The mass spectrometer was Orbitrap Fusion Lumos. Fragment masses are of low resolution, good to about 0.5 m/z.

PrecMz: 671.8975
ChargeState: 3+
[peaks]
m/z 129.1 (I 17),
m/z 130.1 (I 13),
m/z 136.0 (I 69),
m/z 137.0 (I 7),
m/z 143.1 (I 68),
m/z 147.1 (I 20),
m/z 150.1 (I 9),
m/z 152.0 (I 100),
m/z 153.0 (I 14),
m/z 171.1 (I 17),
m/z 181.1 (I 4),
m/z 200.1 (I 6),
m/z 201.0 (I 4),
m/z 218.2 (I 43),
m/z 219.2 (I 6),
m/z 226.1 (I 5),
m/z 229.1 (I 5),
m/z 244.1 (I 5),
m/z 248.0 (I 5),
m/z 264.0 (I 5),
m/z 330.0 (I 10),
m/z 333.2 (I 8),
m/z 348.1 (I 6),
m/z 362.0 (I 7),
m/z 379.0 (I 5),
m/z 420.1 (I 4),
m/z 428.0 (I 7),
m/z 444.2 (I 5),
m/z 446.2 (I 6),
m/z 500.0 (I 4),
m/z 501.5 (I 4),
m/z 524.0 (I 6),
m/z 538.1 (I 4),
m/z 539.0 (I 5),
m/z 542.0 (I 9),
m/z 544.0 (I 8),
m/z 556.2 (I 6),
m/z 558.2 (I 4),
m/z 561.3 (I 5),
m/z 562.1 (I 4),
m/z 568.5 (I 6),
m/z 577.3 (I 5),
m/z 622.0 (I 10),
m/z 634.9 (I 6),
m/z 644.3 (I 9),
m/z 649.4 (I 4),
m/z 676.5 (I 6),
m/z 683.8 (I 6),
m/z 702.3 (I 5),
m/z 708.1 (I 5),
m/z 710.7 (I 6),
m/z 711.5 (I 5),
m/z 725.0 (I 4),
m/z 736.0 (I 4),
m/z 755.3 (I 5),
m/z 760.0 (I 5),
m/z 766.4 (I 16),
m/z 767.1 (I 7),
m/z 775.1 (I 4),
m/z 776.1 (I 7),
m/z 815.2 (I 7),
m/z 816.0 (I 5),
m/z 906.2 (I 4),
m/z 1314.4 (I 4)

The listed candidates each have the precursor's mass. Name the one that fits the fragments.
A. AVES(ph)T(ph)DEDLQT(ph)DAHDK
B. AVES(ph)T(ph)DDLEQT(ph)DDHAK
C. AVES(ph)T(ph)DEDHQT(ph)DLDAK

Which one? C, AVES(ph)T(ph)DEDHQT(ph)DLDAK. Matching the b and y ions to the spectrum gives 6 for A, 6 for B and 8 for C.

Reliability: 0.99
Fragment matches: {"129.1": "y1-H2O", "143.1": "a2", "147.1": "y1", "171.1": "b2", "218.2": "y2", "333.2": "y3", "446.2": "y4", "561.3": "y5", "577.3": "y10-H3PO4²⁺", "634.9": "y11-H3PO4²⁺", "644.3": "y6-H3PO4", "683.8": "y11²⁺", "736.0": "b12-H3PO4²⁺"}